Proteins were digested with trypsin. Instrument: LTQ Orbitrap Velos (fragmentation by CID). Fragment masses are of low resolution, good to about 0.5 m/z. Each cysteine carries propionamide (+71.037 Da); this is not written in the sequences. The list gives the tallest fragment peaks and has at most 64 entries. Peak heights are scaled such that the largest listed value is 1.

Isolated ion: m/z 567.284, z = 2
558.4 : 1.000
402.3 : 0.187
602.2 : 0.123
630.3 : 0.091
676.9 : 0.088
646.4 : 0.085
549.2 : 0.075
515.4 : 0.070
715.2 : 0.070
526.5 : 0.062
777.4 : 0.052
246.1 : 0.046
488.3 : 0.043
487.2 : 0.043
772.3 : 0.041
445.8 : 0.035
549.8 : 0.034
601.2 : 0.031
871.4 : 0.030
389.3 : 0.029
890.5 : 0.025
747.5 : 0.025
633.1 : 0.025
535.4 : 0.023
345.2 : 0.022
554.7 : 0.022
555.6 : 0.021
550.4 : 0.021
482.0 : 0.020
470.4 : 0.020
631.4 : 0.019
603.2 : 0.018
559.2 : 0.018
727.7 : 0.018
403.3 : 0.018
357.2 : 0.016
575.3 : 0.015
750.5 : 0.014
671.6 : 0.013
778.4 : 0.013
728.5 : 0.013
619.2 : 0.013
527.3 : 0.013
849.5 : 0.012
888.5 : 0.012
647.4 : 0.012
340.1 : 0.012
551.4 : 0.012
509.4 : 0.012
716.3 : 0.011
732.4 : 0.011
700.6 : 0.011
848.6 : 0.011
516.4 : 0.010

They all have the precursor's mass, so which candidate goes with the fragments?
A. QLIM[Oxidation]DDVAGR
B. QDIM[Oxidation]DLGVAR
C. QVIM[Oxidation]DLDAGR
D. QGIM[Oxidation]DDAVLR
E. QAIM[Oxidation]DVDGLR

Option: B; peptide: QDIM[Oxidation]DLGVAR. Matched ions (b and y): 2 for A, 13 for B, 4 for C, 2 for D and 3 for E.

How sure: 99%
Explained peaks: 246.1: y2; 345.2: y3; 389.3: y7^2; 402.3: y4; 403.3: y4 13C; 445.8: y8^2; 487.2: b4-NH3; 515.4: y5; 516.4: y5 13C; 558.4: precursor-H2O^2; 601.2: b5-H2O; 602.2: b5-NH3; 603.2: b5-NH3 13C; 630.3: y6; 631.4: y6 13C; 772.3: b7-NH3; 777.4: y7; 778.4: y7 13C; 871.4: b8-NH3; 890.5: y8